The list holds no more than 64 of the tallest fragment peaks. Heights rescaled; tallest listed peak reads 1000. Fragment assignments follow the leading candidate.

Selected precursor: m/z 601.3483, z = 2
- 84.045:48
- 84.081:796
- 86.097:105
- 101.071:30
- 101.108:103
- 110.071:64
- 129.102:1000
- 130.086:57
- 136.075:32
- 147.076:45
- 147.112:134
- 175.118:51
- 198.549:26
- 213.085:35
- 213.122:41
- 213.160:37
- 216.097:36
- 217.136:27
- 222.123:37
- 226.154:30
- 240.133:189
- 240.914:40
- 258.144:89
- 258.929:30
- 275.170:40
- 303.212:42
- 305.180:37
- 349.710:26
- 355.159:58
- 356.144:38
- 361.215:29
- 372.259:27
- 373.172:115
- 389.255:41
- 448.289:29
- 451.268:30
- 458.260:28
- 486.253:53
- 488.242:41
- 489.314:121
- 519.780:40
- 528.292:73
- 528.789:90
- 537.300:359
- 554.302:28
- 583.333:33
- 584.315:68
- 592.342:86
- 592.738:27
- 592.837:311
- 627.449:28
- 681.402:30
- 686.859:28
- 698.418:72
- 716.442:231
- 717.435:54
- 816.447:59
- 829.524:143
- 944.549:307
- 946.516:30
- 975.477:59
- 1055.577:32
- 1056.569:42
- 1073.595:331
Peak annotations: 147.112 (y1 +K) | 303.212 (y2 +R) | 489.314 (y4 +SV) | 716.442 (y6 +NL) | 829.524 (y7 +I) | 944.549 (y8 +D) | 1073.595 (y9 +E) | 537.300 (y9(2+)) | 258.144 (b2 +KE) | 373.172 (b3 +D) | 486.253 (b4 +I) | 1055.577 (b9) | 528.292 (b9(2+)) | 129.102 (y1-H2O) | 130.086 (y1-NH3) | 698.418 (y6-H2O) | 1056.569 (y9-NH3) | 528.789 (y9-NH3(2+)) | 240.133 (b2-H2O) | 355.159 (b3-H2O) | 356.144 (b3-NH3) | 519.780 (b9-NH3(2+)) | 101.108 (a1) | 458.260 (a4) | 592.342 (precursor-H2O(2+)) | 592.837 (precursor-NH3(2+)) | 84.045 (E-H2O immonium) | 84.081 (K-NH3 immonium) | 86.097 (L/I immonium)
Candidate peptides:
* KEDINLSVRK [near certain, 99%]
Modifications: none | Calculated mass: 1200.6826 Da | Matched intensity: 80% | Bonds covered: 7 of 9 | Taxon: Homo sapiens | Observed mass: 1200.682 Da | Stretches of unproven order: N5-L6, S7-V8

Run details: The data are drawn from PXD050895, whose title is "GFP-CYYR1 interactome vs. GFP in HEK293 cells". Organism of origin: Homo sapiens. Experimental condition: strain: HEK293; material: cell lysate; extract: GFP-Trap affinity pull-down. The proteins underwent trypsin digestion. Tandem mass spectra were obtained on Q Exactive HF-X by means of HCD fragmentation.